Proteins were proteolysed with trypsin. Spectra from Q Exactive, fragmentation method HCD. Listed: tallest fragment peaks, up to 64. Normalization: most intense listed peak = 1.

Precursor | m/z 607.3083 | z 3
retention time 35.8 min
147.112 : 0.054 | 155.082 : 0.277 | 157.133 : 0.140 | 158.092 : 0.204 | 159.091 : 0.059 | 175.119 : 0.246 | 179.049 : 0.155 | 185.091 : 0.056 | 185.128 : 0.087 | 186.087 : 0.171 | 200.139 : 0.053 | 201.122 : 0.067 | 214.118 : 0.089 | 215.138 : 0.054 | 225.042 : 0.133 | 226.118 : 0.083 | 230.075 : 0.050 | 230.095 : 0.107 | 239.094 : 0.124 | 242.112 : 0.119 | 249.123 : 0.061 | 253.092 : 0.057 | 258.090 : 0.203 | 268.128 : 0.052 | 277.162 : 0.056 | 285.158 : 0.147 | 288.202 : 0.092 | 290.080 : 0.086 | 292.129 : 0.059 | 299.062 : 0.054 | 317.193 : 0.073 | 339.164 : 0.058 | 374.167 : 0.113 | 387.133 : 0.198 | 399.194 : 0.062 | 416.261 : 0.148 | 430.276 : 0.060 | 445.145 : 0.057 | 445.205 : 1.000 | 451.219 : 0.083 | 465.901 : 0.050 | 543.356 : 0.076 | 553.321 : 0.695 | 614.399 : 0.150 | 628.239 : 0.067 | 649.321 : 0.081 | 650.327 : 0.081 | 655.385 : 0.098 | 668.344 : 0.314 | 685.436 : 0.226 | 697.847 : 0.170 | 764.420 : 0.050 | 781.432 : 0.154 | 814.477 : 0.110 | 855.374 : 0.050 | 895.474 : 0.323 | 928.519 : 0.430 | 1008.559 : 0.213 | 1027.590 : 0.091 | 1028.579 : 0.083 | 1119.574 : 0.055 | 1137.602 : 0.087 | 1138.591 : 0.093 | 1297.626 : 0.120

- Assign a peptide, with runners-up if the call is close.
  LAPGSPC[+57.0215]ELNIDHQLR
Confidence in the match: 99%
Other candidates: -

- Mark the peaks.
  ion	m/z
y4	553.321
y7	895.474
y5	668.344
y1	175.119
y8	1008.559
y1-17	158.092
PC[+57.0215]E internal	387.133
y11^2	697.847
y6	781.432
y3	416.261
a2	157.133
y10	1297.626
PGS internal	242.112
y2	288.202
y9	1137.602
b2	185.128
APG internal	226.118
y10^2	649.321
PGSPC[+57.0215]E internal	628.239
PGSP internal	339.164
y4^2	277.162

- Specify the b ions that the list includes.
  b2.

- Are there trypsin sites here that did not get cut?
  None.

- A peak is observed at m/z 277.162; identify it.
  m/z 277.162 is assigned as y4^2, that is, the last 4 residues (HQLR), charge 2+.

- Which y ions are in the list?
  y1, y2, y3, y4, y5, y6, y7, y8, y9, y10 and y11.